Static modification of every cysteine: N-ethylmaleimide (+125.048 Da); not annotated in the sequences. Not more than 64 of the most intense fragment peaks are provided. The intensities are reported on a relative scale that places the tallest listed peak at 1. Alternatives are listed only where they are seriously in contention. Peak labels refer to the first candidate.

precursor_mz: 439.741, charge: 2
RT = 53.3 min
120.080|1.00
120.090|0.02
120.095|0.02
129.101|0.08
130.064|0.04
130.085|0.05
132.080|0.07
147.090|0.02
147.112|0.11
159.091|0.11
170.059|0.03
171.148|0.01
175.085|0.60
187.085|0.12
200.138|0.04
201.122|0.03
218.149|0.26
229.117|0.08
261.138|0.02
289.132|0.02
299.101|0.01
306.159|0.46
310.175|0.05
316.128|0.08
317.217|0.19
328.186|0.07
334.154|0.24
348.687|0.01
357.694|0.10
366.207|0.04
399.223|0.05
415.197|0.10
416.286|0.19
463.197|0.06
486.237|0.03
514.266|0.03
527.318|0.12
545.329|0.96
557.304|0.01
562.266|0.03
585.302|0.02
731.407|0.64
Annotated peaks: 147.11 (y1+ +K) | 218.15 (y2+ +A) | 317.22 (y3+ +V) | 416.29 (y4+ +V) | 545.33 (y5+ +E) | 731.41 (y6+ +W) | 366.21 (y6++) | 334.15 (b2+ +FW) | 463.20 (b3+ +E) | 562.27 (b4+ +V) | 129.10 (y1-H2O+) | 130.09 (y1-NH3+) | 200.14 (y2-H2O+) | 201.12 (y2-NH3+) | 527.32 (y5-H2O+) | 357.69 (y6-NH3++) | 306.16 (a2+) | 229.12 (internal EV) | 310.18 (internal EVV-H2O) | 316.13 (internal WE) | 328.19 (internal EVV) | 399.22 (internal EVVA) | 415.20 (internal WEV) | 514.27 (internal WEVV) | 120.08 (immonium F) | 159.09 (immonium W)
Proposed peptides:
  FWEVVAK | 99%
Mods: none
Calculated mass: 877.4698 Da
Explained intensity: 83%
Cleavages seen: 6 of 6
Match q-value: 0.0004
Measured neutral mass: 877.467 Da
Order not shown by the fragments: none

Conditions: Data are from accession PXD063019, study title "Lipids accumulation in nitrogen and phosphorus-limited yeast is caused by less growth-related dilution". Species in the dataset: Yarrowia lipolytica and Rhodotorula toruloides. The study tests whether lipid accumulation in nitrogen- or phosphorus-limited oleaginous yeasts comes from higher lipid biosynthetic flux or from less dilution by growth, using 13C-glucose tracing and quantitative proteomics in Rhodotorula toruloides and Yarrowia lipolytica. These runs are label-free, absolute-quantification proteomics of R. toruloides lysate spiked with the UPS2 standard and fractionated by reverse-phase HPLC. Sample details: strain: IFO0880; material: cells; method: label-free data-dependent acquisition, Orbitrap Fusion Lumos. Protease for the digest: trypsin. The fragments were produced by HCD.